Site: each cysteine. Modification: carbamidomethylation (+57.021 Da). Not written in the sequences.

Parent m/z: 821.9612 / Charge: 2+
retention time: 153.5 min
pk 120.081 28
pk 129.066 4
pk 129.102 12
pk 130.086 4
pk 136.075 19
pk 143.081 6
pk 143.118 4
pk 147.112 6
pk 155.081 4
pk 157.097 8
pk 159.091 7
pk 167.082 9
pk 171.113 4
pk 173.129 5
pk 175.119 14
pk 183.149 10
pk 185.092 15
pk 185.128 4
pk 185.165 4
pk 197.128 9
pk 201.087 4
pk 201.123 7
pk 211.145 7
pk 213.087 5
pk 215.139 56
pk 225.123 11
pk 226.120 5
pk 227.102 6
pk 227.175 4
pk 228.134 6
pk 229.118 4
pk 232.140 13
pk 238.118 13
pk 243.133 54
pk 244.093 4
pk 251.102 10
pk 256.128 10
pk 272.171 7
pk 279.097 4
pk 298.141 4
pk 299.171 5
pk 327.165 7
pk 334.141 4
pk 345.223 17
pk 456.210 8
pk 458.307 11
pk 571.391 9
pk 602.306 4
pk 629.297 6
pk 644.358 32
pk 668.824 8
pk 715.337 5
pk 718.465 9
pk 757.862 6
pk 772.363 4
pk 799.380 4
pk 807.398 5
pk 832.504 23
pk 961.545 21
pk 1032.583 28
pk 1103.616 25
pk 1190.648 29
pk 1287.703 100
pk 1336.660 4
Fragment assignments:
1287.70 → y12
215.14 → a2
243.13 → b2
644.36 → y12^2
1190.65 → y11
1032.58 → y9
120.08 → imm(F)
1103.62 → y10
832.50 → y7
961.55 → y8
345.22 → y3
185.09 → int PS
175.12 → y1
238.12 → int PSA-18
232.14 → y2
225.12 → b2-18
458.31 → y4
256.13 → int PSA
183.15 → int LP-28
718.47 → y6
571.39 → y5
167.08 → int PS-18
157.10 → int PS-28
456.21 → int PSAAE
327.17 → int PSAA
211.15 → int LP
143.08 → int AA
227.18 → int LL
201.09 → int AE
244.09 → int EN
171.11 → int LG
143.12 → int LG-28
Match: ELLPSAAENFLILGR
Conf.: 99%
Chemical formula: C75H123N19O22 | Calculated mass: 1641.9090 Da | Protein's organism: Mus musculus | Measured neutral mass: 1641.908 Da | Order not shown by the fragments: E1-L2

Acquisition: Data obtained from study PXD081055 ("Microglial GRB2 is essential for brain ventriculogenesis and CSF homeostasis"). Sample: Mus musculus. Sample conditions: material: whole brain; genotype: wild type (Grb2 fl/fl control). Proteolysis was carried out with trypsin. Which instrument and fragmentation? Q Exactive Plus and HCD.